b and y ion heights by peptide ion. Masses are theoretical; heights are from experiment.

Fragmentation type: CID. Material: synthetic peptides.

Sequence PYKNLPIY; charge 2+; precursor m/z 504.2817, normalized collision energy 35
910.503 | 17 = y7
826.482 | 23 = b7
747.440 | 35 = y6
713.398 | 10 = b6
619.345 | 3 = y5
616.345 | 43 = b5
455.755 | 4 = y7(2+)
413.745 | 100 = b7(2+)
392.218 | 34 = y3
389.218 | 5 = b3
374.224 | 3 = y6(2+)
357.203 | 19 = b6(2+)
308.676 | 1 = b5(2+)
295.165 | 6 = y2
261.123 | 9 = b2
182.081 | 7 = y1

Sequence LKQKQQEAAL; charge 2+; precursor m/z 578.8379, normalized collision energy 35
1025.574 | 1 = b9
954.537 | 12 = b8
915.489 | 27 = y8
883.500 | 8 = b7
787.431 | 14 = y7
754.457 | 7 = b6
659.336 | 7 = y6
626.398 | 3 = b5
531.277 | 16 = y5
522.296 | 23 = y9(2+)
513.291 | 100 = b9(2+)
498.340 | 17 = b4
477.772 | 72 = b8(2+)
442.253 | 11 = b7(2+)
403.219 | 5 = y4
370.245 | 20 = b3
274.176 | 2 = y3
242.186 | 15 = b2
203.139 | 9 = y2

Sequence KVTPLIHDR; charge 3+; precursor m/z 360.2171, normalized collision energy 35
750.426 | 9 = y6
653.373 | 5 = y5
652.439 | 5 = b6
540.289 | 24 = y4
539.355 | 18 = b5
475.775 | 35 = y8(2+)
452.766 | 5 = b8(2+)
427.205 | 73 = y3
426.271 | 100 = b4
395.253 | 6 = b7(2+)
375.716 | 84 = y6(2+)
329.218 | 4 = b3
326.723 | 5 = b6(2+)
290.146 | 15 = y2
270.181 | 12 = b5(2+)
228.171 | 2 = b2
214.106 | 42 = y3(2+)
213.639 | 3 = b4(2+)
175.119 | 15 = y1

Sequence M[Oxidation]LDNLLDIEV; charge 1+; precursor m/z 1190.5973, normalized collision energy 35
1073.518 | 79 = b9
944.476 | 100 = b8
831.392 | 38 = b7
815.451 | 3 = y7
716.365 | 20 = b6
701.408 | 3 = y6
603.281 | 16 = b5
490.197 | 3 = b4
376.154 | 2 = b3

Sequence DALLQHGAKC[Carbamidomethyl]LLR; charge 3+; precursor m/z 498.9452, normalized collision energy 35
954.530 | 1 = y8
817.471 | 3 = y7
806.416 | 2 = b8
690.401 | 3 = y12(2+)
689.413 | 2 = y5
678.357 | 2 = b6
660.858 | 1 = b12(2+)
654.882 | 69 = y11(2+)
604.316 | 1 = b11(2+)
598.340 | 100 = y10(2+)
561.318 | 7 = y4
547.774 | 2 = b10(2+)
541.298 | 20 = b5
477.769 | 28 = y8(2+)
413.239 | 4 = b4
409.239 | 9 = y7(2+)
401.287 | 3 = y3
380.729 | 1 = y6(2+)
345.210 | 1 = y5(2+)
300.155 | 14 = b3
288.203 | 2 = y2
281.163 | 2 = y4(2+)
187.071 | 14 = b2
175.119 | 2 = y1

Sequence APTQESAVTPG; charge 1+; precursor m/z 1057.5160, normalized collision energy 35
982.484 | 5 = b10
885.431 | 100 = b9
784.384 | 73 = b8
685.315 | 12 = b7
614.278 | 9 = b6
527.246 | 6 = b5

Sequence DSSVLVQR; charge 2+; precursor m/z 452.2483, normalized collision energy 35
729.378 | 7 = b7
701.430 | 28 = y6
614.398 | 20 = y5
601.319 | 16 = b6
515.330 | 100 = y4
502.251 | 29 = b5
402.246 | 55 = y3
394.735 | 2 = y7(2+)
389.167 | 26 = b4
351.219 | 9 = y6(2+)
307.703 | 1 = y5(2+)
303.178 | 31 = y2
290.098 | 4 = b3
203.066 | 11 = b2
175.119 | 16 = y1

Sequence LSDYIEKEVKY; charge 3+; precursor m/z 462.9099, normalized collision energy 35
637.319 | 100 = y10(2+)
603.324 | 2 = b10(2+)
593.803 | 54 = y9(2+)
538.287 | 1 = y4
536.290 | 4 = y8(2+)
454.758 | 1 = y7(2+)
409.245 | 3 = y3
310.176 | 1 = y2
201.123 | 4 = b2
182.081 | 2 = y1

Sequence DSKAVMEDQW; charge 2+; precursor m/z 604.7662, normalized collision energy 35
1006.466 | 6 = y8
1004.435 | 75 = b9
878.371 | 14 = y7
876.377 | 19 = b8
807.334 | 13 = y6
761.350 | 74 = b7
708.266 | 100 = y5
632.307 | 53 = b6
577.225 | 30 = y4
547.253 | 4 = y9(2+)
503.737 | 6 = y8(2+)
502.721 | 28 = b9(2+)
501.267 | 99 = b5
448.183 | 42 = y3
438.692 | 2 = b8(2+)
402.198 | 11 = b4
333.156 | 7 = y2
331.161 | 5 = b3
205.097 | 18 = y1
203.066 | 1 = b2

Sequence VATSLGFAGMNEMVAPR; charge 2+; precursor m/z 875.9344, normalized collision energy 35
1576.750 | 4 = b16
1479.697 | 35 = b15
1408.660 | 72 = b14
1392.676 | 17 = y13
1309.592 | 13 = b13
1279.592 | 60 = y12
1222.571 | 22 = y11
1178.551 | 8 = b12
1075.502 | 66 = y10
1049.508 | 9 = b11
1004.465 | 100 = y9
947.444 | 20 = y8
935.466 | 12 = b10
826.400 | 8 = y16(2+)
816.403 | 35 = y7
804.425 | 10 = b9
790.882 | 17 = y15(2+)
747.404 | 30 = b8
702.360 | 20 = y6
696.842 | 12 = y13(2+)
676.366 | 15 = b7
640.300 | 17 = y12(2+)
611.789 | 4 = y11(2+)
573.318 | 19 = y5
538.255 | 1 = y10(2+)
529.298 | 6 = b6
502.736 | 3 = y9(2+)
474.225 | 3 = y8(2+)
472.277 | 11 = b5
442.277 | 20 = y4
343.209 | 83 = y3
272.160 | 23 = b3